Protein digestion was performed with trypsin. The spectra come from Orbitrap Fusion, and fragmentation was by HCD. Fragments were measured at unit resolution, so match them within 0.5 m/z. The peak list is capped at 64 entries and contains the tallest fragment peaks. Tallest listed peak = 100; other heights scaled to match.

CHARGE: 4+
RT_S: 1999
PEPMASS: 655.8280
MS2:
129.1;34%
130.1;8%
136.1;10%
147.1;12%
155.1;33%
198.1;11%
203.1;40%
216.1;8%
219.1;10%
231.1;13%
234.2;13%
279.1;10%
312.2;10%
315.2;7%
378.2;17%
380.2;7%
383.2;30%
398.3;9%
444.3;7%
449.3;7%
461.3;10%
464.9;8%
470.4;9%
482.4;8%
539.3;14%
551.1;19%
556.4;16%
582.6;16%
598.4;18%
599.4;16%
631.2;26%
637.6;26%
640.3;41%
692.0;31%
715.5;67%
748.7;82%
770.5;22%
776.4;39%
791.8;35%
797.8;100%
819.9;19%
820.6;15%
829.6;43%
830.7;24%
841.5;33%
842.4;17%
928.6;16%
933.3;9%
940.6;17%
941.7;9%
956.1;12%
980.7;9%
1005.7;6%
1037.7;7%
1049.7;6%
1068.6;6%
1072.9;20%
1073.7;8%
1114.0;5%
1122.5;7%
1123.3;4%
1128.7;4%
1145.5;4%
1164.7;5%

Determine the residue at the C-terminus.
Lysine (K).

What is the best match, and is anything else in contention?
1) VMM(+15.99)VALGRSPSDEYKDNLHQVSK - 0.95

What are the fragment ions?
  797.8 y21+++
  748.7 y20+++
  715.5 y19+++
  203.1 a2+
  129.1 y1-H2O+
  692.0 y18+++
  631.2 b12++
  637.6 b17+++
  1072.9 y19++
  598.4 y5+
  378.2 b3+
  940.6 y8+
  234.2 y2+
  231.1 b2+
  147.1 y1+
  136.1 Imm-Y
  461.3 y4+
  980.7 y17++
  941.7 y8+ isotope
  216.1 y2-H2O+
  1122.5 y20++
  444.3 y4-NH3+
  449.3 a4+
  315.2 y3-H2O+
  1068.6 y9+
  1145.5 b11+
  1128.7 b11-NH3+